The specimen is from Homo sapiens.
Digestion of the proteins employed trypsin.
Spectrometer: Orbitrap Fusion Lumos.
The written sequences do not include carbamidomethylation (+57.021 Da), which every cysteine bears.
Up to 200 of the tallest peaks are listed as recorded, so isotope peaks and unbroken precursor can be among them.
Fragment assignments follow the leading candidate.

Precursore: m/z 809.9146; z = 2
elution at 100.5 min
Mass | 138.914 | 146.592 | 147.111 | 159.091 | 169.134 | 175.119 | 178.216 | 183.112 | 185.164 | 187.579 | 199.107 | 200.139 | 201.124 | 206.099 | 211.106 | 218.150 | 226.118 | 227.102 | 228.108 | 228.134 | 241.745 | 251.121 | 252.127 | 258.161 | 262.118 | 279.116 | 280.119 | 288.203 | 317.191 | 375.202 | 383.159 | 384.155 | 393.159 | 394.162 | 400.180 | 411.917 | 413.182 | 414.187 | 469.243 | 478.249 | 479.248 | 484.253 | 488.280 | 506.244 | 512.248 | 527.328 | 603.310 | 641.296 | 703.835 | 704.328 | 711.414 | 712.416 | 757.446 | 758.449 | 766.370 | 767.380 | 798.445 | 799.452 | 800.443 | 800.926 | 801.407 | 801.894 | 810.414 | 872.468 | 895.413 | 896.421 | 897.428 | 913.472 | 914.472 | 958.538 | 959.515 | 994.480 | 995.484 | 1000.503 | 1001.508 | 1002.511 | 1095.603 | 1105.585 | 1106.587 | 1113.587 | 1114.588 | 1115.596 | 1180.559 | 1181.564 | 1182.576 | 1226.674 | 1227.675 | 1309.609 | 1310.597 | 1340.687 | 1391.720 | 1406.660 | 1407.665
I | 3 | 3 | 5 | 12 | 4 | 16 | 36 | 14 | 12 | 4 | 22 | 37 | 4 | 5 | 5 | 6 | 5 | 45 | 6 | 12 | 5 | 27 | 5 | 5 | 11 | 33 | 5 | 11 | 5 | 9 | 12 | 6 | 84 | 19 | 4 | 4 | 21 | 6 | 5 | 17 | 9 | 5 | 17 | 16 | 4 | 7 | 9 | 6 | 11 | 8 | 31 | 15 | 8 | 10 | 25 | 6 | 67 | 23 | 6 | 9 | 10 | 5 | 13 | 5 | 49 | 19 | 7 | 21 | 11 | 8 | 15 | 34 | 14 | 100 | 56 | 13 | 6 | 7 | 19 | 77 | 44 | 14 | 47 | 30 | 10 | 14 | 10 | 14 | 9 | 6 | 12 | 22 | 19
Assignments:
- 175.119: y1 +R
- 317.191: y3 +AA
- 527.328: y5 +PI
- 711.414: y7 +PS
- 798.445: y8 +S
- 913.472: y9 +D
- 1000.503: y10 +S
- 1113.587: y11 +I
- 1226.674: y12 +I
- 279.116: b2 +MF
- 393.159: b3 +N
- 506.244: b4 +I
- 251.121: a2
- 478.249: a4
- 801.407: parent-17^2
- 183.112: int. IS-18
- 200.139: int. NI-28
- 201.124: int. IS
- 228.134: int. NI
- 262.118: int. FN
- 375.202: int. FNI
- 252.127: a2 isotope
- 280.119: b2 isotope
- 394.162: b3 isotope
- 479.248: a4 isotope
- 712.416: y7 isotope
- 799.452: y8 isotope
- 914.472: y9 isotope
- 1001.508: y10 isotope
- 1002.511: y10 2nd isotope
- 1114.588: y11 isotope
- 1115.596: y11 2nd isotope
- 1227.675: y12 isotope
Peptide call: MFNIISDSPSPIAAR
Confidence in the match: 0.99
Molecular formula: C71H115N19O22S
Precursor mass error: -2.4 ppm
Matched intensity: 53%
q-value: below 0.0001
Protein match: Ras GTPase-activating protein 1 (RASA1, P20936)
Protein positions: 914-928
Observed mass: 1617.815 Da
Residues the ladder does not order: M1-F2, P9-S10, P11-I12